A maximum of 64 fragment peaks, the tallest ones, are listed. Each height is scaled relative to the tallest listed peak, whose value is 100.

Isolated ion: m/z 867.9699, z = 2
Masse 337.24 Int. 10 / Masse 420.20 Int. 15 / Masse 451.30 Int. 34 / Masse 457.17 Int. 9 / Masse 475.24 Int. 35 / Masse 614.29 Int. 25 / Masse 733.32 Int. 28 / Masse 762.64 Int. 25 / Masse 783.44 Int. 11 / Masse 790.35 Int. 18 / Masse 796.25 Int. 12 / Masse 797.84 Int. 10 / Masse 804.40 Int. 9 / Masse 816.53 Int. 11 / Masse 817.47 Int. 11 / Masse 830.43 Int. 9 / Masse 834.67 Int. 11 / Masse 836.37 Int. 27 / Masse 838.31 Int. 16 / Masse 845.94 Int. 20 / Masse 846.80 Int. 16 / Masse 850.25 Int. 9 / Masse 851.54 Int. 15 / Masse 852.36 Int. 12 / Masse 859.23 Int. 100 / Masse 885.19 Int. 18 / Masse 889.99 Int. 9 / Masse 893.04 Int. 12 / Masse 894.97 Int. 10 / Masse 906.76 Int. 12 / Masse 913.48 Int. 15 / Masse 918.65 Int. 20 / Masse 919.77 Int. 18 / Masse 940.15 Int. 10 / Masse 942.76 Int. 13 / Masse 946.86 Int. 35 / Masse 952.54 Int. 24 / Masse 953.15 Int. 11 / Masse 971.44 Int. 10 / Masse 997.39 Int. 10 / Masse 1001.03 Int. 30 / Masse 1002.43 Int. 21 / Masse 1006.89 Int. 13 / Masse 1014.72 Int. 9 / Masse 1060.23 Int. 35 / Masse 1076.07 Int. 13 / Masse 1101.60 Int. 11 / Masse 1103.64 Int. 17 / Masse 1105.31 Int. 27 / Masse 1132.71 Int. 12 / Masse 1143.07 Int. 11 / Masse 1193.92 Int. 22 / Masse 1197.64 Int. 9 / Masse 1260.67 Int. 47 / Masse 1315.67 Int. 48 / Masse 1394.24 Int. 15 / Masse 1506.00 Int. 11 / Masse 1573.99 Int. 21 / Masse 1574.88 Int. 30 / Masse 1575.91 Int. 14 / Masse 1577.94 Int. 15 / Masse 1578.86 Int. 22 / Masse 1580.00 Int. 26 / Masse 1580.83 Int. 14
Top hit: [TMTpro]-DTLVANNLDQATR
How sure: firm
PTMs: a TMTpro tag on the N-terminus
Chemical formula: C66[13C]7H124N20[15N]2O26
Intensity explained: 29%
Protein: Structural maintenance of chromosomes protein 4 (Smc4, Q8CG47)
Protein positions: 712-724
Species: Mus musculus
Precursor neutral mass: 1733.925 Da
Fragment assignments: parent-H2O++ at 859.23 | y12 at 1315.67 | b9 at 1260.67 | y4 at 475.24 | b4 at 733.32 | y9 at 1002.43 | b6 at 918.65 | b1 at 420.20 | y10 at 1101.60 | y11-NH3 at 1197.64 | b5 at 804.40 | y4-H2O or y8-H2O++ at 457.17

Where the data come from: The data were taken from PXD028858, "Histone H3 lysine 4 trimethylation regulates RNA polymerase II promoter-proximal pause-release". Biological source: Mus musculus. Sample conditions: strain: E14 embryonic stem cells, DPY30-mAID; material: cells; extract: immunoprecipitate; mixed conditions: vehicle (DMSO) 0 h and auxin 8 h; anti-RNA polymerase II and IgG control pull-downs. The protease used was trypsin. Recorded with CID fragmentation (instrument: Orbitrap Fusion Lumos). Fragments were measured at unit resolution, so match them within 0.5 m/z.